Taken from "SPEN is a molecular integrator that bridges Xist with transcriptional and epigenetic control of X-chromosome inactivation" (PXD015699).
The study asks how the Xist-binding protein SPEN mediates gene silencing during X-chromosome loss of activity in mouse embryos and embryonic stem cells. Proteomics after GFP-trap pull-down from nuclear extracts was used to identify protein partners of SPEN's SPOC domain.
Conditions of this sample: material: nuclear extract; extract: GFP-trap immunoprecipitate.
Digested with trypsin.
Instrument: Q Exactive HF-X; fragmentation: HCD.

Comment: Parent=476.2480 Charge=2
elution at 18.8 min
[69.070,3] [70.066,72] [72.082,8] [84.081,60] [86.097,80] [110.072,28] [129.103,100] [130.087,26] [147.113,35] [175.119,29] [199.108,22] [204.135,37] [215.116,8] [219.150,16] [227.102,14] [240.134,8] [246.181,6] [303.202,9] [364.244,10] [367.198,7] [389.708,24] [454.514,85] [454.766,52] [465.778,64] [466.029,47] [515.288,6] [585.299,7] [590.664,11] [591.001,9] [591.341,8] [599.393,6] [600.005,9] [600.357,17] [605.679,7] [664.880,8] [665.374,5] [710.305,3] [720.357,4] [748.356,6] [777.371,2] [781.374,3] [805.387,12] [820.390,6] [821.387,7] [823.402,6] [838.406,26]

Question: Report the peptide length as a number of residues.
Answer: 8 residues.

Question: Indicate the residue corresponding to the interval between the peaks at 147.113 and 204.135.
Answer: The step is 57.022; glycine (G) has residue mass 57.021 and matches it.

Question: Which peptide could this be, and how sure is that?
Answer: IGEREYGK 0.99

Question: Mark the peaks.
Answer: 84.081 (imm. K-NH3), 86.097 (imm. L/I), 129.103 (y_1-H2O), 130.087 (y_1-NH3), 147.113 (y_1), 204.135 (y_2), 367.198 (y_3), 585.299 (b_5), 748.356 (b_6), 805.387 (b_7), 820.390 (y_7-H2O), 821.387 (y_7-NH3), 838.406 (y_7)

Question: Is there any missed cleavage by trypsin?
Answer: 1; cleavage was missed after R4.

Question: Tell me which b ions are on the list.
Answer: b5, b6 and b7.

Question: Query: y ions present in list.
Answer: y1, y2, y3 and y7.